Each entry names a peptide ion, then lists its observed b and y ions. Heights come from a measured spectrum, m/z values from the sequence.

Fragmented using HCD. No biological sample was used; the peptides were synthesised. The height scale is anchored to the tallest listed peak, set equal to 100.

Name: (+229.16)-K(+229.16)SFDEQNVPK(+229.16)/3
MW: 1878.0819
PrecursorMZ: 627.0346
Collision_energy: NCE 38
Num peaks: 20
237.168 9 y2++
294.218 3 b1++
337.734 3 b2++
376.276 14 y1
411.268 3 b3++
468.781 44 b4++
473.328 100 y2
533.303 12 b5++
572.397 6 y3
587.428 2 b1
597.332 20 b6++
646.838 2 y9++
654.353 36 b7++
686.440 4 y4
703.888 6 b8++
814.498 1 y5
936.555 3 b4
943.541 2 y6
1065.598 1 b5
1307.700 2 b7

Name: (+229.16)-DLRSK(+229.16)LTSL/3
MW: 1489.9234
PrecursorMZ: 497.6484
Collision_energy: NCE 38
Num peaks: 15
132.102 7 y1
219.134 14 y2
307.695 7 b3++
320.182 2 y3
345.197 95 b1
351.211 2 b4++
433.266 1 y4
439.281 3 y6++
458.281 6 b2
517.332 39 y7++
573.874 100 y8++
614.382 3 b3
636.906 1 b7++
701.414 1 b4
877.556 3 y6

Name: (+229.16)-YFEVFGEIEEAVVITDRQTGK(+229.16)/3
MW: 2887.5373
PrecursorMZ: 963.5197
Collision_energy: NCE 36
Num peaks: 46
376.276 12 y1
393.234 57 b1
409.756 79 y5++
433.297 19 y2
467.269 4 y6++
517.793 4 y7++
534.345 15 y3
540.302 32 b2
574.335 5 y8++
623.869 11 y9++
662.403 20 y4
669.345 100 b3
673.404 11 y10++
708.922 32 y11++
768.413 83 b4
773.444 24 y12++
818.505 28 y5
837.965 17 y13++
894.507 33 y14++
915.481 53 b5
933.531 7 y6
959.028 12 y15++
972.503 29 b6
987.539 67 y16++
1034.579 26 y7
1061.073 89 y17++
1101.545 94 b7
1110.607 51 y18++
1114.078 7 b17++
1147.663 37 y8
1175.129 31 y19++
1214.630 31 b8
1246.732 40 y9
1248.663 42 y20++
1257.142 4 b20++
1343.672 23 b9
1345.800 19 y10
1416.837 18 y11
1472.715 17 b10
1543.752 18 b11
1545.880 13 y12
1642.820 8 b12
1674.922 14 y13
1741.889 7 b13
1788.006 7 y14
1974.071 6 y16

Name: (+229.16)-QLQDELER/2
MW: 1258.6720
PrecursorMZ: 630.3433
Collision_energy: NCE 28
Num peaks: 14
175.119 92 y1
304.162 4 y2
358.229 33 b1
417.246 34 y3
471.313 13 b2
546.288 100 y4
599.371 14 b3
661.315 8 y5
714.398 96 b4
789.374 8 y6
843.441 33 b5
902.458 22 y7
956.525 14 b6
1085.568 28 b7

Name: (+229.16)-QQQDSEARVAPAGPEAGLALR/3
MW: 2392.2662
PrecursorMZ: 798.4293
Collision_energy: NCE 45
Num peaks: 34
175.119 100 y1
288.203 11 y2
358.229 53 b1
359.240 17 y3
472.324 5 y4
486.287 34 b2
529.346 15 y5
586.797 12 b8++
600.383 47 y6
614.346 22 b3
636.331 6 b9++
671.849 14 b10++
689.402 3 y14++
720.376 3 b11++
724.920 13 y15++
729.373 60 b4
755.894 9 b12++
784.405 41 b13++
816.405 21 b5
826.478 17 y8
832.958 16 y17++
883.500 32 y9
890.471 2 y18++
897.453 16 b15++
932.971 7 b16++
945.448 33 b6
954.537 23 y10
961.482 14 b17++
1016.485 15 b7
1051.589 66 y11
1110.084 2 b20++
1122.627 35 y12
1172.586 2 b8
1221.695 18 y13

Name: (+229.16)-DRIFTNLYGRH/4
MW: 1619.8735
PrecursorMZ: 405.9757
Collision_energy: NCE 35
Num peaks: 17
156.077 16 y1
185.103 1 y3++
251.153 9 b2++
266.635 4 y4++
307.695 5 b3++
312.178 2 y2
345.197 4 b1
369.199 48 y3
381.229 13 b4++
431.753 19 b5++
488.774 100 b6++
489.275 54 b10+++
501.298 1 b2
532.263 27 y4
545.316 6 b7++
645.347 1 y5
976.541 4 b6

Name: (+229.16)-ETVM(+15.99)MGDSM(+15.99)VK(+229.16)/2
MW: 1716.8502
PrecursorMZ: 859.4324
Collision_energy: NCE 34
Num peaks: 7
359.213 82 b1
376.276 100 y1
460.260 64 b2
475.344 27 y2
559.329 73 b3
709.412 18 y4
1009.453 9 b7

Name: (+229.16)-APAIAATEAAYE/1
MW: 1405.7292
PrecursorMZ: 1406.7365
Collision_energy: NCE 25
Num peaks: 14
301.207 34 b1
398.260 2 b2
469.297 16 b3
582.381 48 b4
653.418 48 b5
683.288 2 y6
724.456 50 b6
825.362 1 y8
825.503 36 b7
954.546 60 b8
1025.583 74 b9
1096.620 100 b10
1106.536 26 y11
1259.683 51 b11

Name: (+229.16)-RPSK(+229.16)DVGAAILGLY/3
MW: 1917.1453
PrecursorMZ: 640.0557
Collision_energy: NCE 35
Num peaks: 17
182.081 36 y1
193.639 1 b1++
295.165 11 y2
352.187 2 y3
386.271 5 b1
521.824 25 b5++
570.356 3 b3
571.358 3 b6++
599.869 3 b7++
635.388 22 b8++
649.392 1 y6
670.906 100 b9++
727.448 62 b10++
783.990 23 b11++
812.501 69 b12++
869.043 4 b13++
1340.805 2 b9

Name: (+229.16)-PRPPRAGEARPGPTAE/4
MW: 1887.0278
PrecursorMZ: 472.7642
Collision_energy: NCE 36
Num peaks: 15
148.060 80 y1
219.098 25 y2
242.166 21 b2++
278.515 3 b5+++
364.215 6 b8+++
417.269 4 b5++
439.928 6 b10+++
491.286 9 b12+++
523.637 7 b13+++
545.820 4 b8++
557.320 100 b14+++
580.999 50 b15+++
581.338 45 b9++
703.363 16 y14++
798.410 3 y8

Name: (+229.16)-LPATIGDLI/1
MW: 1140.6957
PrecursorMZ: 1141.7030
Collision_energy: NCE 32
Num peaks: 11
343.254 100 b1
440.307 7 b2
511.344 22 b3
530.318 3 y5
612.392 47 b4
631.366 3 y6
725.476 23 b5
782.497 8 b6
799.456 28 y8
897.524 51 b7
1010.608 14 b8

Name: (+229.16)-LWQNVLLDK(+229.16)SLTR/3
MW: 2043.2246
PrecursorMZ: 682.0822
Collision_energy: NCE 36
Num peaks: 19
175.119 27 y1
343.254 36 b1
417.274 100 y5++
529.334 18 b2
531.329 9 y7++
587.871 9 y8++
657.392 18 b3
694.427 9 y10++
758.456 18 y11++
771.435 36 b4
784.982 9 b9++
833.541 18 y5
851.496 45 y12++
870.503 27 b5
885.040 9 b11++
935.564 27 b12++
983.588 18 b6
1061.652 9 y7
1211.699 18 b8

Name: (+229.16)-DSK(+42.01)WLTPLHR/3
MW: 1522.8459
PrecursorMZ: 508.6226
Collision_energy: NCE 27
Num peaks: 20
175.119 9 y1
261.661 28 y4++
301.671 3 b3++
312.178 20 y2
345.197 2 b1
368.727 1 y6++
394.711 19 b4++
425.262 5 y3
432.229 2 b2
451.253 8 b5++
461.767 2 y7++
501.777 31 b6++
522.315 100 y4
602.335 61 b3
623.362 50 y5
736.446 17 y6
788.414 40 b4
901.498 8 b5
922.526 3 y7
1002.546 3 b6

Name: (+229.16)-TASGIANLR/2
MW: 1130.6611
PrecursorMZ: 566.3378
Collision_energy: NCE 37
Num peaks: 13
175.119 69 y1
288.203 10 y2
331.218 27 b1
402.255 19 b2
473.283 9 y4
489.287 15 b3
546.308 90 b4
586.367 4 y5
643.389 17 y6
659.393 88 b5
730.430 100 b6
801.458 58 y8
844.473 77 b7